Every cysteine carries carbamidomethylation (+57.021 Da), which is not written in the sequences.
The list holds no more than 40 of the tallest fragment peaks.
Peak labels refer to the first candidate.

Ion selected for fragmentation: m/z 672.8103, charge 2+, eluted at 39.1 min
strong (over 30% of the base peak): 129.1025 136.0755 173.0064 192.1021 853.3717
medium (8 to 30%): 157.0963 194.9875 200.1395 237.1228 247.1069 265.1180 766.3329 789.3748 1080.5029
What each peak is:
| m/z | ion |
|---|---|
| 766.33 | y7 |
| 853.37 | y8 |
| 1080.50 | y10 |
| 265.12 | b2 |
| 129.10 | y1-H2O |
| 789.37 | y8-CH4SO |
| 247.11 | b2-H2O |
| 237.12 | a2 |
| 136.08 | immonium Y |
First choice: YTNLSGQEGTM[+15.9949]K - 0.90
Modified residues: oxidation on M11 | Molecular formula: C55H89N15O22S | Calculated mass: 1343.6027 Da | Intensity explained: 71% | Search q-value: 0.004 | Protein match: Carbamoyl-phosphate synthase (glutamine-hydrolyzing) (THAPSDRAFT_24248, B8C8T5) | Neutral mass: 1343.606 Da | Residues the ladder does not order: Y1-T2, N3-L4, G6-K12

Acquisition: Recorded for this sample: organism: Thalassiosira pseudonana; strain: CCMP1335; material: whole cells; treatment: zinc added (no cobalt); time: log phase; medium: EDTA-buffered trace metal seawater medium. Digestion was done with trypsin. Mass spectrometer used: Q Exactive.